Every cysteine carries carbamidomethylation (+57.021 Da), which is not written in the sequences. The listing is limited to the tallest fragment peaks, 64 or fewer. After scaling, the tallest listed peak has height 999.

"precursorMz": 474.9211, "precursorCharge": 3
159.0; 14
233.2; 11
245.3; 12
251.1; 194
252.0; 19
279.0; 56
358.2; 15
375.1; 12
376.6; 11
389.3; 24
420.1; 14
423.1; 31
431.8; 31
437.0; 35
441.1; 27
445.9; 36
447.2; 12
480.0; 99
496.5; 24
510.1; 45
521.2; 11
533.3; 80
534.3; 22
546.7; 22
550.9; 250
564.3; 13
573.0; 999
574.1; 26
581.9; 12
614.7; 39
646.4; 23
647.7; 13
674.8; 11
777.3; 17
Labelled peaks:
  573.0 y10++
  251.1 a2
  480.0 y9++
  533.3 y5
  279.0 b2
  445.9 b7++
  389.3 b6++
  646.4 y6
  534.3 y5 iso1
  777.3 b6
Call: DYWGRVISRTLG
Estimated confidence: confident, 99%
PTMs: none
Calculated mass: 1421.7415 Da
Error: -0.1 ppm
Bond coverage: 4 of 11
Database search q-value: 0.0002
From protein: Lysophospholipase 1 (plb1, P78854)
Location: 225-236
Species: Schizosaccharomyces pombe
Residues whose order the peaks leave open: D1-Y2, G4-V6, S8-G12

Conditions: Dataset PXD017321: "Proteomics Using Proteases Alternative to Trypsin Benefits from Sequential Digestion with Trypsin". The sample originates from Schizosaccharomyces pombe OY26. Conditions of this sample: strain: oy26; material: whole cell lysate; extract: in-gel digest with AspN. Protease: Asp-N. Measured on LTQ Orbitrap Elite (CID). Low-resolution MS/MS; allow 0.5 m/z on fragment masses.